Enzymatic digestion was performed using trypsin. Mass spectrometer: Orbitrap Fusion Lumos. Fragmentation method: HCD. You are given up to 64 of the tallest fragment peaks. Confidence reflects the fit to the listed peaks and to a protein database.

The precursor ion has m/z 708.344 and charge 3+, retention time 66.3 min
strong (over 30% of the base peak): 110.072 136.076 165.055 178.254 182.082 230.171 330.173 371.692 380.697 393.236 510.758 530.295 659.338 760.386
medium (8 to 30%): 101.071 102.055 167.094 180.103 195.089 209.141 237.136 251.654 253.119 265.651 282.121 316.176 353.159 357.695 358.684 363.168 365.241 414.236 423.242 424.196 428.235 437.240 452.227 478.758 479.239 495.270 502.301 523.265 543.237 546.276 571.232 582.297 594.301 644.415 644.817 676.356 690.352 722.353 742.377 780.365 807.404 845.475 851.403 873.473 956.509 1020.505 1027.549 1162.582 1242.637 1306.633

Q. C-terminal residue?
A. Tyrosine, Y.

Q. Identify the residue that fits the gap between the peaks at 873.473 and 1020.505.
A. A residue mass of 147.035, that of methionine (M) with oxidation, matches the observed gap of 147.032.

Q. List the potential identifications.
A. [TMT6plex]-YHETIM[Oxidation]AASGHVAEQAY (prob. 99%)

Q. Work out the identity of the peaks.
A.
101.071  immonium Q
102.055  immonium E
110.072  immonium H
136.076  immonium Y
167.094  int(GH-CO)
182.082  y1
195.089  int(GH)
209.141  int(HV-CO)
230.171  tag ion
237.136  int(HV)
253.119  y2
265.651  b2(2+)
282.121  int(SGH)
330.173  b3(2+)
353.159  int(ASGH)
363.168  y3-H2O
365.241  a1
371.692  b4-H2O(2+)
380.697  b4(2+)
393.236  b1
428.235  b5-H2O(2+)
437.240  b5(2+)
502.301  a2
510.758  b6(2+)
530.295  b2
546.276  b7(2+)
644.817  b10-H2O(2+)
659.338  b3
722.353  b11(2+)
742.377  b4-H2O
760.386  b4
807.404  b13(2+)
845.475  a5
873.473  b5
956.509  b6-CH4SO
1020.505  b6
1027.549  b7-CH4SO
1162.582  b8
1242.637  b10-CH4SO
1306.633  b10

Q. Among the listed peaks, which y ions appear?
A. y1 and y2.

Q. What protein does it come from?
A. Hydrogenase (NiFe) small subunit HydA (Dhaf_2743, B8FWF7), residues 86 to 102.